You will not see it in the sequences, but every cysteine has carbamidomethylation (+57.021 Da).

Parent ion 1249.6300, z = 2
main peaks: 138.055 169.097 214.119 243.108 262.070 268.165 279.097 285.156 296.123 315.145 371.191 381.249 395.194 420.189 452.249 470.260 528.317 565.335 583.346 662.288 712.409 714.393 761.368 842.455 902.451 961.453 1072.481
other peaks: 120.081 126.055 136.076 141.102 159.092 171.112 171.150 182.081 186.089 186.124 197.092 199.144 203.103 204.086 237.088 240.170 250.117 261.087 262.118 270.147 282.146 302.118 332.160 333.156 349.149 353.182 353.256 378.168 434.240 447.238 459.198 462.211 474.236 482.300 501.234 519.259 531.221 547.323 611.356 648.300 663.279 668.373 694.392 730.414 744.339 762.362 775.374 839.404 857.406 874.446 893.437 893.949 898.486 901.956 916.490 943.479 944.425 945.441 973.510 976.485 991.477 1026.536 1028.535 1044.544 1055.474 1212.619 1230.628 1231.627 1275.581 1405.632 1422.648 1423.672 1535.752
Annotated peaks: 182.08 (y1 +Y) | 296.12 (y2 +N) | 395.19 (y3 +V) | 203.10 (b2 +TT) | 371.19 (b4 +PA) | 470.26 (b5 +V) | 583.35 (b6 +L) | 730.41 (b7 +F) | 916.49 (b8 +W) | 1044.54 (b9 +Q) | 1230.63 (b10 +W) | 279.10 (y2-NH3) | 378.17 (y3-NH3) | 282.15 (b3-H2O) | 353.18 (b4-H2O) | 452.25 (b5-H2O) | 565.34 (b6-H2O) | 712.41 (b7-H2O) | 898.49 (b8-H2O) | 1026.54 (b9-H2O) | 1212.62 (b10-H2O) | 268.17 (internal PAV) | 270.15 (internal TPA) | 285.16 (internal NAV) | 333.16 (internal FNA) | 349.15 (internal SFN) | 381.25 (internal PAVL) | 420.19 (internal SFNA) | 447.24 (internal LFW) | 462.21 (internal FWQ) | 528.32 (internal PAVLF) | 714.39 (internal PAVLFW) | 120.08 (imm(F)) | 136.08 (imm(Y)) | 159.09 (imm(W)) | 1231.63 (b10 iso1)
Best candidate: TTPAVLFWQWINQSFNAVVNY (0.99)
Chemical formula: C120H168N28O31 | Monoisotopic mass: 2497.2430 Da | Mass error: +1.0 ppm | Matched intensity: 45% | Bonds covered: 11 of 20 | Protein: Sideroflexin-1 (Sfxn1, Q99JR1) | Species: Mus musculus | Termini: one end was not made by the enzyme | Order taken from the database: P3-A4, I11-V18

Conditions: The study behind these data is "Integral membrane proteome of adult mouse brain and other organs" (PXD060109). Species of origin: Mus musculus. Sample details: genotype: wild type; material: intestine; extract: integral membrane fraction (carbonate-extracted); time: adult. Proteins were digested with trypsin.